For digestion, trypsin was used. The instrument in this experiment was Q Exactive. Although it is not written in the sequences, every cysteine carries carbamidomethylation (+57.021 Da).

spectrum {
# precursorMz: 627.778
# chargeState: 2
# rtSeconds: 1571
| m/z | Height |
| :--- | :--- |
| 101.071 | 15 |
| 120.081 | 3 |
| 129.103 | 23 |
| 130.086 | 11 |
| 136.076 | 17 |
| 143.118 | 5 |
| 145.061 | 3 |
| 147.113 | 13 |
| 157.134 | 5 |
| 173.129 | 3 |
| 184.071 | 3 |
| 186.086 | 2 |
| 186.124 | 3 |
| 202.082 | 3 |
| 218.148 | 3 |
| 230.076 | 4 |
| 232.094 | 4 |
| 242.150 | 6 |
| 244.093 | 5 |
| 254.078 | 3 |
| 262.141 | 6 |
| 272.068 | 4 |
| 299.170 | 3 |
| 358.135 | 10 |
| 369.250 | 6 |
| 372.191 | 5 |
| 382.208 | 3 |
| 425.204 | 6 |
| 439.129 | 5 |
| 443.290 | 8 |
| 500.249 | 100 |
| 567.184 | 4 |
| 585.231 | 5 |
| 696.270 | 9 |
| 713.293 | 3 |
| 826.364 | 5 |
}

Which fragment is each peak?
y1-H2O 129.103; Y immonium 136.076; Q immonium 101.071; y1 147.113; y1-NH3 130.086; b3 358.135; y5-NH3 696.270; y3 425.204; y2 262.141; y4 585.231; y6 826.364; int(CYD) 439.129; b2 230.076; int(QCYD) 567.184; y5 713.293; a2 202.082

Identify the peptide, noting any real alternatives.
NDQAIQCYDK (99%)